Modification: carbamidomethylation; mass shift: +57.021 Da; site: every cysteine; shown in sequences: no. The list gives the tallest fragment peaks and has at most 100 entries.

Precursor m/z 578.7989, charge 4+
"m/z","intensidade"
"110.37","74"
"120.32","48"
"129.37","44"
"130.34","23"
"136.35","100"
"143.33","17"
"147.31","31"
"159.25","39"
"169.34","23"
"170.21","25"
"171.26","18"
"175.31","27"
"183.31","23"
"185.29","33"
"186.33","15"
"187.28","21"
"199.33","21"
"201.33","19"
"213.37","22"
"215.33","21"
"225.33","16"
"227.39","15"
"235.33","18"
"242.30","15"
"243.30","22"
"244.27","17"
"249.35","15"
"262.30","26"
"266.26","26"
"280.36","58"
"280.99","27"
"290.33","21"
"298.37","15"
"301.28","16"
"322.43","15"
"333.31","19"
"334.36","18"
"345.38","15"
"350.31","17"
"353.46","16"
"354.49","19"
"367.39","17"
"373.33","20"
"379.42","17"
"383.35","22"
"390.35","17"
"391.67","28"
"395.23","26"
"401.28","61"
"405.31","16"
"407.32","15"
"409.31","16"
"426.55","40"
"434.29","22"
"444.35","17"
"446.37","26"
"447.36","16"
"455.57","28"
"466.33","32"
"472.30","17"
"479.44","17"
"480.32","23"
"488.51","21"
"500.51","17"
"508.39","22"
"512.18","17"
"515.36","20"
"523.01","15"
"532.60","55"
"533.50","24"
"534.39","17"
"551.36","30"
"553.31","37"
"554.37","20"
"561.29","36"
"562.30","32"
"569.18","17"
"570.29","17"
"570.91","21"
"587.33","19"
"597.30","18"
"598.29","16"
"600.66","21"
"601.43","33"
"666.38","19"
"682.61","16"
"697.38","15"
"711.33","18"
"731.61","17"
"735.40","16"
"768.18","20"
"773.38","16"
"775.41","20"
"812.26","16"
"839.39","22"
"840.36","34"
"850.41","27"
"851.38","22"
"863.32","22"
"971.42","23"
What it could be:
#1 HKPLM(+15.99)IDPDHYVALIYQDK | high, 99%
Modifications: oxidation on M5; Theoretical neutral mass: 2311.1671 Da; Mass error: -0.3 ppm; Share of listed intensity explained: 19%; Cleavages seen: 9 of 18; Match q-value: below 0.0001; Taxon: Salmonella phage; Observed mass: 2311.166 Da; Order not shown by the fragments: H1-K2, P3-D7, P8-D9, Y11-V12, A13-L14, Y16-Q17
Annotated peaks:
136.35,imm Y
147.31,y1
262.30,y2
266.26,b2
390.35,y3 or y6 2+
401.28,b10 3+
426.55,b7 2+
532.60,b9 2+
553.31,y4
666.38,y5
731.61,y12 2+
850.41,y7

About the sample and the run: The sample was obtained from Salmonella phage SPN3US. Conditions of this sample: material: cells; medium: M9CA medium with glucose. Protein cleavage by trypsin. The instrument used was Orbitrap Fusion Lumos. Low-resolution MS/MS; allow 0.5 m/z on fragment masses.